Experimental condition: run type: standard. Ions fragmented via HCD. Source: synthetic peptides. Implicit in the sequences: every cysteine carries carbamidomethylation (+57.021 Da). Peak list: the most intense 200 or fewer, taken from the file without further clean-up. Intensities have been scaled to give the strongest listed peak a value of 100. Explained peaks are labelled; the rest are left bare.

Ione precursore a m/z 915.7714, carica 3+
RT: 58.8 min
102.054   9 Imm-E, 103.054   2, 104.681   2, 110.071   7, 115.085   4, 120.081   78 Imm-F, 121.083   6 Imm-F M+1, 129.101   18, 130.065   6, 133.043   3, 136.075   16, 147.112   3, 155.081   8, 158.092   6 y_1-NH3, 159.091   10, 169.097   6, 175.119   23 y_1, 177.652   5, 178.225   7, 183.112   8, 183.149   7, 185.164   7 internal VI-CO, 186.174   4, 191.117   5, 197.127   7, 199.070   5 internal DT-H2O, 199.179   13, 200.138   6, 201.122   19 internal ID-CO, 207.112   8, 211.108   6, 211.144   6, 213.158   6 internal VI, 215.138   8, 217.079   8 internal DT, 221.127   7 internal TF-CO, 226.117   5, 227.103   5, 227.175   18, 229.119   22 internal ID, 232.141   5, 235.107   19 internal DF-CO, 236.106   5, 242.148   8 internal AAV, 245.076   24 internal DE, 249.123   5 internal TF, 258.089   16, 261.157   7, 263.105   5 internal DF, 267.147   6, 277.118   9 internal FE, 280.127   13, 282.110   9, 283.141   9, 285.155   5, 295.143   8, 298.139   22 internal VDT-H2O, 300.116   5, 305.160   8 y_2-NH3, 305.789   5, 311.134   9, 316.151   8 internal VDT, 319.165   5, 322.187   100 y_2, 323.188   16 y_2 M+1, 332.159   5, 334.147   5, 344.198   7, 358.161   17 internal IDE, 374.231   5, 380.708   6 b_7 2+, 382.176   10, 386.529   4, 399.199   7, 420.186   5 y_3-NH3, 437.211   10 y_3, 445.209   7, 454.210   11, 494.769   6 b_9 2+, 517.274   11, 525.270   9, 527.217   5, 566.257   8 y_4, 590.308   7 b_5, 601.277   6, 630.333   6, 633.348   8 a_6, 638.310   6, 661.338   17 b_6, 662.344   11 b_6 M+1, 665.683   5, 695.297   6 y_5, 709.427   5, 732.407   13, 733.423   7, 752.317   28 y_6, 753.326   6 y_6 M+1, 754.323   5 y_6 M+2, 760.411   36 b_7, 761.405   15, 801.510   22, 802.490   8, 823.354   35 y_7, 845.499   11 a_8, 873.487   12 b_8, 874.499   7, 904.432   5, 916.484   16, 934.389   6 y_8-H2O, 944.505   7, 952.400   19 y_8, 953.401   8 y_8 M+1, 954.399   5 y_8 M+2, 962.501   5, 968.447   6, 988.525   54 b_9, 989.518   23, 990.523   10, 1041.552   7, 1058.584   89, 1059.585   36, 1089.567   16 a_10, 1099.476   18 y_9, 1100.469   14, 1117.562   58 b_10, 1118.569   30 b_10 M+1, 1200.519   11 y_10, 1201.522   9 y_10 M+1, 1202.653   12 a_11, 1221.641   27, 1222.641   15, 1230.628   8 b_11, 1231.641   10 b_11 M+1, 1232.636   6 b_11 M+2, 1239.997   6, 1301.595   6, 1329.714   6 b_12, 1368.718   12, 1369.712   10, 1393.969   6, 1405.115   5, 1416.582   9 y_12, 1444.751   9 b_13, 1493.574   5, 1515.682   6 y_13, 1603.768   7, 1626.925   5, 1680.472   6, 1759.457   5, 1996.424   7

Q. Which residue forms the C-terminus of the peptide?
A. Arginine, R.

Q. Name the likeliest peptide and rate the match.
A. FRSQAAVIDEIVDTTFEAGEEDFR, 99%

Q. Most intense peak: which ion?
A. m/z 322.187: y_2, the last 2 residues (FR), charge 1+.

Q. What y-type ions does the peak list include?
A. y1, y2, y3, y4, y5, y6, y7, y8, y9, y10, y12 and y13.

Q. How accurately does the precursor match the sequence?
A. Taking 915.7716 as the calculated m/z, the error equals -0.2 ppm.

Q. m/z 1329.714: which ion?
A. The peak at m/z 1329.714 is assigned to b_12, which represents the first 12 residues (FRSQAAVIDEIV), charge 1+.